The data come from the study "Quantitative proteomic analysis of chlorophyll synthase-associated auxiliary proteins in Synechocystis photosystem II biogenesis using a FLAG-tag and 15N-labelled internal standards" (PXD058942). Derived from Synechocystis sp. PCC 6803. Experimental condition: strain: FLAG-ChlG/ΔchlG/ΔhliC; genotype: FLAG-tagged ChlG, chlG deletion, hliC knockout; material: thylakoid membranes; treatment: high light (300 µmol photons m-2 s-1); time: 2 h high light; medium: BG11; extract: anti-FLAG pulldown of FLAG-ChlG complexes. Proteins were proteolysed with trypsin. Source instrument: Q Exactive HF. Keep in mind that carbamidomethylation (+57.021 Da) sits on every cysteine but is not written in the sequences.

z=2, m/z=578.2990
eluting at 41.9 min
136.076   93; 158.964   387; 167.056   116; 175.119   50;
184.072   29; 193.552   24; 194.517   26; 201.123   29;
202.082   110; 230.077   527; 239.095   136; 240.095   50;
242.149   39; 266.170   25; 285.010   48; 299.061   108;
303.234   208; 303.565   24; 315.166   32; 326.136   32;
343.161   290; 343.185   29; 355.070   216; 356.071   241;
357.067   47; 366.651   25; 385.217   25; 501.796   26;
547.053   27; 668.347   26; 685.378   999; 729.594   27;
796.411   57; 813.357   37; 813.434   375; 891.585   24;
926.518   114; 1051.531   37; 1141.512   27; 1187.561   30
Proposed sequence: NDIQPWQVR 0.99
Mods: none | Elemental formula: C51H78N16O15 | Calculated monoisotopic mass: 1154.5833 Da | Explained intensity: 56% | Cleavages seen: 4 of 8 | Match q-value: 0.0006 | Protein: Photosystem II CP43 reaction center protein (psbC, P09193) | Neutral mass: 1154.583 Da
Peak identities:
- y5, 685.378
- b2, 230.077
- y6, 813.434
- b3, 343.161
- y7, 926.518
- a2, 202.082
- y6-NH3, 796.411
- y1, 175.119
- int(IQ), 242.149
- b3-NH3, 326.136
- a3, 315.166
- y5-NH3, 668.347
- y3-NH3, 385.217